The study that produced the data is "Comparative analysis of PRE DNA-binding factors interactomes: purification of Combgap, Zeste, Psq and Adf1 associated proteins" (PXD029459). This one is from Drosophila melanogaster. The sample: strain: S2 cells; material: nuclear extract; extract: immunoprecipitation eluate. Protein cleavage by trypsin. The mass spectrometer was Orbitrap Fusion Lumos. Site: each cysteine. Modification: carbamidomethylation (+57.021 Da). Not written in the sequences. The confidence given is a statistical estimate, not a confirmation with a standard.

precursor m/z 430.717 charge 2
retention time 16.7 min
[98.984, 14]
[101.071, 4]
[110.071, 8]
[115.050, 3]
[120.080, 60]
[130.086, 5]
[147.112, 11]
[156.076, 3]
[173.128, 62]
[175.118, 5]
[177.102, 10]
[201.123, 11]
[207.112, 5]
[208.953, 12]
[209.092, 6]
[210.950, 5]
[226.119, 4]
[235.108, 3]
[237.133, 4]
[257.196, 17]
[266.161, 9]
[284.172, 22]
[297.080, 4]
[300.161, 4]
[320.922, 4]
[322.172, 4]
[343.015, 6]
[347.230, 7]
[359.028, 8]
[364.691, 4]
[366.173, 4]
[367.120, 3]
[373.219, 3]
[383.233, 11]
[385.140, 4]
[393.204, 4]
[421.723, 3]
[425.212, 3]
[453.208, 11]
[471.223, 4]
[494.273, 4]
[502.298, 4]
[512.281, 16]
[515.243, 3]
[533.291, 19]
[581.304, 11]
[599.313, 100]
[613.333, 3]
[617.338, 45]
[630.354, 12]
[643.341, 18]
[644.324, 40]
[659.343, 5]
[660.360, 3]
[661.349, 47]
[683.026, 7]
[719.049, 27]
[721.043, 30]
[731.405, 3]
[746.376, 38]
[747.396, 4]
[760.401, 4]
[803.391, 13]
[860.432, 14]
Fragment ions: 110.071 imm. H; 115.050 b2+; 120.080 imm. F; 130.086 y1-NH3+; 147.112 y1+; 266.161 y2-H2O+; 284.172 y2+; 300.161 y5++; 364.691 y6-H2O++; 366.173 internal EVH; 383.233 y3+; 393.204 y7-H2O++; 453.208 internal SEVH; 494.273 y4-H2O+; 512.281 y4+; 581.304 y5-H2O+; 599.313 y5+; 746.376 y6+; 803.391 y7+
Peptide call: GGFSEVHK
How sure: very strong
Molecular formula: C38H57N11O12
Calculated monoisotopic mass: 859.4188 Da
Explained intensity: 40%
Order taken from the database: none
Probable co-eluting peptide: TVQGESLK, charge 2, m/z 431.24; its peaks: 201.123 b2+; 347.230 y3+; 515.243 b5+; 533.291 y5+; 661.349 y6+